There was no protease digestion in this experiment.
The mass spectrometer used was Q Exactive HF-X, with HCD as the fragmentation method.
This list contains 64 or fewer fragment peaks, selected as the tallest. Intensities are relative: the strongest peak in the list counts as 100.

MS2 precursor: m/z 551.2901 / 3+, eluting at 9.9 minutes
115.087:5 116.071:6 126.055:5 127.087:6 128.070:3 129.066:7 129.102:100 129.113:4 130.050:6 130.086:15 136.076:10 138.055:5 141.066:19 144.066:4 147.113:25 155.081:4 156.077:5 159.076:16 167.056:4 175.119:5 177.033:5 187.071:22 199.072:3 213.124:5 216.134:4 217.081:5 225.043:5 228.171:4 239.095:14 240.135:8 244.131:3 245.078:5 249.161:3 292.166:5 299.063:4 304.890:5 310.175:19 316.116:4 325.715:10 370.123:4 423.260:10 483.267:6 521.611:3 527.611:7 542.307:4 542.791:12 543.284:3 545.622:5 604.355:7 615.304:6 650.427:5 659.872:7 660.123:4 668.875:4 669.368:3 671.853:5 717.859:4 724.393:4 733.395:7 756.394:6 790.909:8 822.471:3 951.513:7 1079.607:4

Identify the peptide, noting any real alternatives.
ADEEKKEGDVKIYK
Match confidence: confident, 99%
Could also be: none in contention

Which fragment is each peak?
- y1-18, 129.102
- y1, 147.113
- b2, 187.071
- y2, 310.175
- a2, 159.076
- y1-17, 130.086
- imm(Y), 136.076
- y3, 423.260
- y5^2, 325.715
- y13^2, 790.909
- y11-18^2, 659.872
- y13^3, 527.611
- y10^2, 604.355
- y8, 951.513
- y12^2, 733.395
- b11^2, 615.304
- b12^2, 671.853
- y5, 650.427
- y2-18, 292.166
- y11^2, 668.875
- b3, 316.116
- y9, 1079.607
- y12-18^2, 724.393
- y7, 822.471